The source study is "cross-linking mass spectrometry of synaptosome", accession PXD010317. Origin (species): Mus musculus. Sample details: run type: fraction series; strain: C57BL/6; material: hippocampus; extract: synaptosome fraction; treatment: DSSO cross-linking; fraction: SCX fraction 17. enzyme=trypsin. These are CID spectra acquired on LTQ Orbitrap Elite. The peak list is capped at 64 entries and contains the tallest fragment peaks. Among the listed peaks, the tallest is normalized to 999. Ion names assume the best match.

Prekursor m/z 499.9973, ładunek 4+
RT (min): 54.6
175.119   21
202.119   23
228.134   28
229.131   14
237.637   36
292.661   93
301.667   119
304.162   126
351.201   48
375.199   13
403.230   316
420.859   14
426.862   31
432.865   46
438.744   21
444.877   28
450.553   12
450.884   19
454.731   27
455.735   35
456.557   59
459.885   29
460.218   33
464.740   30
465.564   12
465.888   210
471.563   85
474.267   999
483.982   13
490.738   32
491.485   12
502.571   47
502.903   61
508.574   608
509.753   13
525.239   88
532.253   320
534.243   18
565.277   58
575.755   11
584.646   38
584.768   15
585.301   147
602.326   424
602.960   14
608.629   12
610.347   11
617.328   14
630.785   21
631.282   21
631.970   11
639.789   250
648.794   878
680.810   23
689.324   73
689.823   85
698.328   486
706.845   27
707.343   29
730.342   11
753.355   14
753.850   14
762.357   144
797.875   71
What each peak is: y1 at 175.119; y2 at 304.162; y3 at 403.230; y3++ at 202.119; y4 at 474.267; y4++ at 237.637; y5 at 602.326; y5++ at 301.667; y6++ at 351.201; b6 at 730.342; b10++ at 584.768; b11++ at 648.794; b11+++ at 432.865; b12++ at 698.328; b12+++ at 465.888; b13++ at 762.357; b13+++ at 508.574; b14++ at 797.875; b14+++ at 532.253; b15+++ at 565.277; y5-NH3 at 585.301; y5-H2O++ at 292.661; b10-H2O++ at 575.755; b11-H2O++ at 639.789; b12-H2O++ at 689.324; b13-H2O++ at 753.355; b13-NH3++ at 753.850; int. QV at 228.134; b12-H2O++ 13C at 689.823
Best hit: ELRTN(+0.98)DDHVSQVQAVER (confidence 90%)
PTMs: deamidation on N5; Theoretical neutral mass: 1995.9610 Da; Cleavages seen: 8 of 16; From protein: IQ motif and SEC7 domain-containing protein 2 (Iqsec2, Q5DU25); Location: 930-946; Order taken from the database: E1-D6, D7-S10